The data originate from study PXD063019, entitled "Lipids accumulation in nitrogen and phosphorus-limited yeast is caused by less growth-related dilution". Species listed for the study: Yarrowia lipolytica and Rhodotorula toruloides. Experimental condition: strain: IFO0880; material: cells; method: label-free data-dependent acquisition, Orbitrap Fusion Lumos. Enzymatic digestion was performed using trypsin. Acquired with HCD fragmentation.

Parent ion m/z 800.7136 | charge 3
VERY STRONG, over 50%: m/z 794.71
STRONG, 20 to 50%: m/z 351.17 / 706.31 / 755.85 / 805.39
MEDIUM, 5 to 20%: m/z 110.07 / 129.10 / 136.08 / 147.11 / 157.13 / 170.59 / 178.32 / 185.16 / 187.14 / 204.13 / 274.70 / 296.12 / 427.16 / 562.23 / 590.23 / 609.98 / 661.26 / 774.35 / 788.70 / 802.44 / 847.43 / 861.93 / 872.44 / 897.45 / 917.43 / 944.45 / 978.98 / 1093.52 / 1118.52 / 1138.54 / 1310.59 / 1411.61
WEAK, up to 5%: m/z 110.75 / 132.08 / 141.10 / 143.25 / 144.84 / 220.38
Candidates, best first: {"QPSMYALVVTGN[+0.9840]GHGLVGC[+125.0477]GEGK": "very likely, 95%"}
Chemical formula: C103H162N28O34S2
Error: -2.5 ppm
Bonds covered: 12 of 22
Fragment assignments: 110.07 (Imm-H), 129.10 (y1-H2O), 136.08 (Imm-Y), 147.11 (y1), 204.13 (y2), 296.12 (b3-NH3), 427.16 (b4-NH3), 590.23 (b5-NH3), 661.26 (b6-NH3), 706.31 (y14 2+), 755.85 (y15 2+), 774.35 (y7), 794.71 (prec-H2O 3+), 805.39 (y16 2+), 861.93 (y17 2+), 872.44 (b8-H2O), 897.45 (y18 2+), 944.45 (y9), 978.98 (y19 2+), 1118.52 (b22-H2O 2+), 1138.54 (y11), 1310.59 (y13), 1411.61 (y14)